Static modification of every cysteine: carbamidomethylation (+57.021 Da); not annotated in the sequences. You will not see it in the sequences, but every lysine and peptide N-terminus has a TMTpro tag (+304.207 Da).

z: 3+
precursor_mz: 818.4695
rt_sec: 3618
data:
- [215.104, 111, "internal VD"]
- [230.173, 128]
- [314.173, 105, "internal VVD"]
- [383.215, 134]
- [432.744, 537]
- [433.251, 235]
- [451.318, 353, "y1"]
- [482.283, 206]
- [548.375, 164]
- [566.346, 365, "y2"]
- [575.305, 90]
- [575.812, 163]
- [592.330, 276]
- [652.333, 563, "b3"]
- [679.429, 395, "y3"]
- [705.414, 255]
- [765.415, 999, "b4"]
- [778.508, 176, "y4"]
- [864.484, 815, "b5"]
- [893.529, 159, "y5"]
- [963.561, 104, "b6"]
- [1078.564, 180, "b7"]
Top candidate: MSEIVVDAAGGIIDVIDK
Posterior probability: 99%
Next best: none close
Modifications: only the fixed ones | Formula: C96[13C]14H187N21[15N]4O34S | Calculated monoisotopic mass: 2452.3744 Da | Cleavages seen: 10 of 17 | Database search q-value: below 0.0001 | Protein match: Dipeptidyl peptidase 8 (Dpp8, Q80YA7) | Protein positions: 339-356 | Order taken from the database: M1-E3, A8-I13

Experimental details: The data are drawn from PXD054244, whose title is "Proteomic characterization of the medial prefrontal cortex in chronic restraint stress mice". Organism(s): Mus musculus. Recorded for this sample: material: medial prefrontal cortex. Digested with trypsin. The mass spectrometer used for acquisition was Orbitrap Fusion Lumos.